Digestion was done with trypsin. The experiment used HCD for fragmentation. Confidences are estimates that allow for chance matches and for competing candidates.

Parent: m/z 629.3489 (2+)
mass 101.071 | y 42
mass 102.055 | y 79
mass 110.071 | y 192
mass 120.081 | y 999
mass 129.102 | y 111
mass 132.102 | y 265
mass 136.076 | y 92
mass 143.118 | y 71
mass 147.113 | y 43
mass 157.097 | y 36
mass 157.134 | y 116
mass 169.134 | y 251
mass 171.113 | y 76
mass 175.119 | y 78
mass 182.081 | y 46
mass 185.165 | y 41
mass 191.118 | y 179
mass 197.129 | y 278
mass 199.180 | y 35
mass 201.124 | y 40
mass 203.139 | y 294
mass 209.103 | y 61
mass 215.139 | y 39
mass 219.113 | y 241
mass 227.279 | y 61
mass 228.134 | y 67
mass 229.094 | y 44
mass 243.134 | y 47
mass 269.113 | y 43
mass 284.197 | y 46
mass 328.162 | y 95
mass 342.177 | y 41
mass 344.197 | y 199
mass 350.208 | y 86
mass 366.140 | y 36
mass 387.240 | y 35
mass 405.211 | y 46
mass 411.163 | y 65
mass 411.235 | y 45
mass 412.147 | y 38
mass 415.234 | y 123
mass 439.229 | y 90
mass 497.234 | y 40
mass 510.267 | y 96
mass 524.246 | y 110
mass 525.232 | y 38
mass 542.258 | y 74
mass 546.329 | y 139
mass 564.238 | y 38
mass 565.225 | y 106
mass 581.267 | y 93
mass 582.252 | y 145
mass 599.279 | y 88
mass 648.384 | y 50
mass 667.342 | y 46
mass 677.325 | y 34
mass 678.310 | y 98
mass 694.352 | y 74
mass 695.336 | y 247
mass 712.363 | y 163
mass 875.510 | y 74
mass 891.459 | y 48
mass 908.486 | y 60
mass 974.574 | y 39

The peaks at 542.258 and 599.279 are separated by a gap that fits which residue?
Spacing 57.021 -> glycine (G), residue mass 57.021.

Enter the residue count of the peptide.
12 amino acid residues.

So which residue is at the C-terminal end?
Leucine or isoleucine, L/I.

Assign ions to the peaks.
F immonium	120.081
y(2)	203.139
PV internal	197.129
y(1)	132.102
PV-CO internal	169.134
b(7)-NH3	695.336
FA internal	219.113
PVF internal	344.197
FA-CO internal	191.118
b(7)	712.363
b(6)-NH3	582.252
y(5)	546.329
PVFA internal	415.234
b(5)-H2O	524.246
b(6)-H2O	581.267
b(6)	599.279
y(3)	350.208
a(1)	102.055
LG internal	171.113
b(5)	542.258
b(7)-H2O	694.352
LG-CO internal	143.118
NL internal	228.134
b(4)-H2O	411.163
b(9)	908.486
b(9)-NH3	891.459
LGI internal	284.197
NN internal	229.094
NNL internal	342.177
b(4)-NH3	412.147
b(5)-NH3	525.232

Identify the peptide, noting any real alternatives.
EANNLGIPVFAI
Certainty: 0.99

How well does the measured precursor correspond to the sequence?
Compared with the calculated m/z (629.3455), the error amounts to +5.4 ppm.

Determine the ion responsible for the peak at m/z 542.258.
The annotation at m/z 542.258 is b(5), which stands for the first 5 residues (EANNL), charge 1+.